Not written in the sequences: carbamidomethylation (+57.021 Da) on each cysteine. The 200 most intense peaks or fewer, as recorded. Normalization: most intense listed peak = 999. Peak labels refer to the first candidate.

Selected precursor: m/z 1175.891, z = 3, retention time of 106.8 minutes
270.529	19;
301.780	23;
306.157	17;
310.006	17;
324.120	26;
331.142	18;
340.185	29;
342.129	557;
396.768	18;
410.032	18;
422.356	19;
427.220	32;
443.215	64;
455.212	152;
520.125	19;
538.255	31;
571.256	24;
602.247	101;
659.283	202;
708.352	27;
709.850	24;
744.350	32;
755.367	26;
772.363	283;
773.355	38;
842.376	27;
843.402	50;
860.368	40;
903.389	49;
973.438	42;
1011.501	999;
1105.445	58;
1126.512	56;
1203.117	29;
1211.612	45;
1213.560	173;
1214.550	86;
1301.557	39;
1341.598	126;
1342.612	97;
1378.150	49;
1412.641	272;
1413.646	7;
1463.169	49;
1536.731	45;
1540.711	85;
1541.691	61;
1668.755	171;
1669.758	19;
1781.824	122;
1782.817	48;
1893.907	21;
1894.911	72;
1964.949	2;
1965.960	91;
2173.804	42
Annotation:
mz,ion
306.157,y(2)
443.215,y(3)
843.402,y(7)
1011.501,y(9)
1126.512,y(10)
1213.560,y(11)
1341.598,y(12)
1412.641,y(13)
1540.711,y(14)
1668.755,y(15)
1781.824,y(16)
1894.911,y(17)
1965.960,y(18)
342.129,b(3)
455.212,b(4)
602.247,b(5)
659.283,b(6)
772.363,b(7)
903.389,b(8)
1105.445,b(10)
1301.557,b(12)
324.120,b(3)-H2O
708.352,b(7)-CH4SO
744.350,a(7)
331.142,int. MQA
340.185,int. PEI
1342.612,y(12) 13C
1413.646,y(13) 13C
1669.758,y(15) 13C
1782.817,y(16) 13C
Candidate peptides: {"DPEIM[Oxidation]GIMSDPVMQAILQQAQSDPAALSEHMR": "80%", "DPEIMGIM[Oxidation]SDPVMQAILQQAQSDPAALSEHMR": "20%"}
Protein match: STI1 domain-containing protein (SMACR_01394, A0A8S8ZUE7)
Neutral mass: 3524.651 Da

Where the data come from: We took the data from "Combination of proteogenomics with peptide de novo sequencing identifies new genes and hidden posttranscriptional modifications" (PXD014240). Biological source: Sordaria macrospora. Sample conditions: strain: R19027 (wild type); genotype: wild type; genome: PRJNA391581; material: mycelium; time: 7 days; medium: BMM liquid medium; method: trypsin digestion, pH 8. Proteolysis was carried out with trypsin.